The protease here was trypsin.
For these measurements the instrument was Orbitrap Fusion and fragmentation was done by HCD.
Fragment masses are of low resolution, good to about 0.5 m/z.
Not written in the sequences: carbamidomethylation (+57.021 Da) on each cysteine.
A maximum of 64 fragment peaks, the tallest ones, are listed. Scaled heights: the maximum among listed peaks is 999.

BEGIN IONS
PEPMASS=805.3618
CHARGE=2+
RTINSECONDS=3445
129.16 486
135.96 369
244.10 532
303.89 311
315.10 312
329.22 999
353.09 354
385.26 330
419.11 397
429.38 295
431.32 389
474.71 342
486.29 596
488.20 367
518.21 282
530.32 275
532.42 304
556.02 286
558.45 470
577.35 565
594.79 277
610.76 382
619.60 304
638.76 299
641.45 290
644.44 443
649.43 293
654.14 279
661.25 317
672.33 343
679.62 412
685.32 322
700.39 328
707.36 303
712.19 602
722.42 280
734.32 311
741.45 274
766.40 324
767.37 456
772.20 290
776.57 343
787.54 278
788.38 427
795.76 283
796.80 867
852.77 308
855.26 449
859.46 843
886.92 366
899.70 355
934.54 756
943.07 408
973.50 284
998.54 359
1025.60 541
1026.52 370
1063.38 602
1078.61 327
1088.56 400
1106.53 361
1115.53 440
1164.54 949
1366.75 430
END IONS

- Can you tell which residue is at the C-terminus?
  Arginine, R.

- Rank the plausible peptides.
  1. QDAMTEFDTLEPGR	99%

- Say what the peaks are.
  y3 = 329.22; y6 = 672.33; y7 = 787.54; y8 = 934.54; y9 = 1063.38; y9++ = 532.42; y10 = 1164.54; y12 = 1366.75; y13++ = 741.45; b2 = 244.10; b3 = 315.10; b5-NH3 = 530.32

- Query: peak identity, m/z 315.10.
  You are looking at b3 at m/z 315.10, which corresponds to the first 3 residues (QDA), charge 1+.

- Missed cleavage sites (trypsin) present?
  The peptide contains none.

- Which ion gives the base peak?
  mz=329.22; ion=y3; description=the last 3 residues (PGR), charge 1+

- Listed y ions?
  y3, y6, y7, y8, y9, y10, y12 and y13.